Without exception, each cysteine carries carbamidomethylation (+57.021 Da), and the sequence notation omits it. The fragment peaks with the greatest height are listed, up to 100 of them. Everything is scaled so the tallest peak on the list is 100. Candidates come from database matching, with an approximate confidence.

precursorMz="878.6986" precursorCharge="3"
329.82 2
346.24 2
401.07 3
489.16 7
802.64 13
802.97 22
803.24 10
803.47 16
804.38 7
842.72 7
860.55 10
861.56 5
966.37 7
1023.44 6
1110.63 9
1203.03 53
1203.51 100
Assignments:
y4	489.16
y8	803.47
y9 +Y	966.37
y10 +G	1023.44
y11 +S	1110.63
y23++	1203.03
y23+++	802.64
y8 isotope	804.38
Candidate sequences:
1) TQPGTEPEHDTDTDSGYGGEAEQGR [0.90]
Molecular formula: C105H156N32O48 | Monoisotopic mass: 2633.0750 Da | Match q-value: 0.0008 | Protein match: Class E basic helix-loop-helix protein 41 (Bhlhe41, Q99PV5) | Location: 212-236 | Protein's organism: Mus musculus | Order taken from the database: T1-Q2, P3-D14, G18-A21, E22-R25

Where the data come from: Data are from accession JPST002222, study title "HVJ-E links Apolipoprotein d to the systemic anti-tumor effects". The sample under study is from Mus musculus. Sample details: strain: B16F10; material: cells; genotype: Tet-inducible GFP-Apod. Digestion enzyme: trypsin. MS/MS acquired on LTQ Orbitrap Elite. Low-resolution MS/MS; allow 0.5 m/z on fragment masses.